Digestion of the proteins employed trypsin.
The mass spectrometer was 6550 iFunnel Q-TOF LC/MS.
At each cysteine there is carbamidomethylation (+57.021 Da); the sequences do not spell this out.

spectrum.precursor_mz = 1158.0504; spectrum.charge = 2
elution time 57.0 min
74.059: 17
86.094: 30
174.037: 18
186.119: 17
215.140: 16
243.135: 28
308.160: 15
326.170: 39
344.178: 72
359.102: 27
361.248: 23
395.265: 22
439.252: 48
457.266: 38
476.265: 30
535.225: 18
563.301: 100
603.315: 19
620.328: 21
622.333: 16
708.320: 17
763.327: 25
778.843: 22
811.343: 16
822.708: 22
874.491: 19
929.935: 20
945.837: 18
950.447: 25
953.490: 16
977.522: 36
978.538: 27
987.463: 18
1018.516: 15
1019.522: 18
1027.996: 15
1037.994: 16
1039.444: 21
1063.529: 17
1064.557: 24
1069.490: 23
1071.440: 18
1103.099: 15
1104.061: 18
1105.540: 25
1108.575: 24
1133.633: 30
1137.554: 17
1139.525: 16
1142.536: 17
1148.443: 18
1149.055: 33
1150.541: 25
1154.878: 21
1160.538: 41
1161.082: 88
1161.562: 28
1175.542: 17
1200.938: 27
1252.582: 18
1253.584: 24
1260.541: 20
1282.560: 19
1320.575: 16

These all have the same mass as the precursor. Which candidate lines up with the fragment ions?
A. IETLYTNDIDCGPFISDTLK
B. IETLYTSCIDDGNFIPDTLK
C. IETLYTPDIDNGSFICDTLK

A

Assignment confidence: very high
Assignments: 74.06 -> imm(T) | 86.09 -> imm(L/I) | 215.14 -> a2 | 243.14 -> b2 | 326.17 -> b3-H2O | 344.18 -> b3 | 361.25 -> y3 | 439.25 -> b4-H2O | 457.27 -> b4 | 476.27 -> y4 | 563.30 -> y5 | 620.33 -> b5 | 929.94 -> y16++ | 950.45 -> b8 | 977.52 -> y9 | 1028.00 -> y18-H2O++ | 1063.53 -> b9 | 1137.55 -> y10 | 1149.06 -> p-H2O++ | 1160.54 -> b10-H2O | 1252.58 -> y11 | 1253.58 -> y11 isotope | 1320.58 -> b11-H2O